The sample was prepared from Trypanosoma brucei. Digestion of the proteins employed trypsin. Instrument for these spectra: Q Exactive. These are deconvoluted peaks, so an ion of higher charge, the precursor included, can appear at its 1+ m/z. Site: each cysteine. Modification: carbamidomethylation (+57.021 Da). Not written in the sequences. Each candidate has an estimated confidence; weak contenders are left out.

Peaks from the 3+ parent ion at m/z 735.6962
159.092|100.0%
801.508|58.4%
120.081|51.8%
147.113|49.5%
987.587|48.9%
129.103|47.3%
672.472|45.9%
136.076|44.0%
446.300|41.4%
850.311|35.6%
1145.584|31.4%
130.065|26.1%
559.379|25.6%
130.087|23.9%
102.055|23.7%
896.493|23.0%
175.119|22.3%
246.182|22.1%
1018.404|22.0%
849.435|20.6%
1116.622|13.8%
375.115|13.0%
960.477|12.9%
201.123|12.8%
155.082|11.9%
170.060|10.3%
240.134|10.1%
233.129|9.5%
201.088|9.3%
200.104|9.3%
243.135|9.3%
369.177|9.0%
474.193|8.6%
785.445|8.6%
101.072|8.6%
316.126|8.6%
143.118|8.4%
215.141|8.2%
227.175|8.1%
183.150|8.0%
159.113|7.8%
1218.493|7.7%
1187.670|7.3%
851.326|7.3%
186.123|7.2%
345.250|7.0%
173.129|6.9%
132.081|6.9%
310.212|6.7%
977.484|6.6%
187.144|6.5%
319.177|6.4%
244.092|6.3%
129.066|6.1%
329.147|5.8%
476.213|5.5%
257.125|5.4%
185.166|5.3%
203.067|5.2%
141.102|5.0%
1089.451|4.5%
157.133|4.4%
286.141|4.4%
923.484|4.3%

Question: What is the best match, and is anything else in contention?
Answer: AGAFESN[Deamidated]GDPAAEWELLTVVK - very likely

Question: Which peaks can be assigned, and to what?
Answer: y1 147.113, y2 246.182, y3 345.250, y3²⁺ 173.129, y4 446.300, y5 559.379, y6 672.472, y7 801.508, y8 987.587, y9 1116.622, y10 1187.670, b2 129.066, b3 200.104, b5 476.213, b9 850.311, b11 1018.404, b12 1089.451, b13 1218.493, y1-H2O 129.103, y1-NH3 130.087, y4-NH3²⁺ 215.141, a2 101.072, internal AE 201.088, internal TV 201.123, internal SN[Deamidated] 203.067, internal LL 227.175, internal PAA 240.134, internal EL 243.135, internal PAAE 369.177, internal SN[Deamidated]GD 375.115, imm(E) 102.055, imm(F) 120.081, imm(W) 159.092

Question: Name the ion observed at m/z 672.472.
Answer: The peak at m/z 672.472 comes from y6, that is, the last 6 residues (LLTVVK), charge 1+.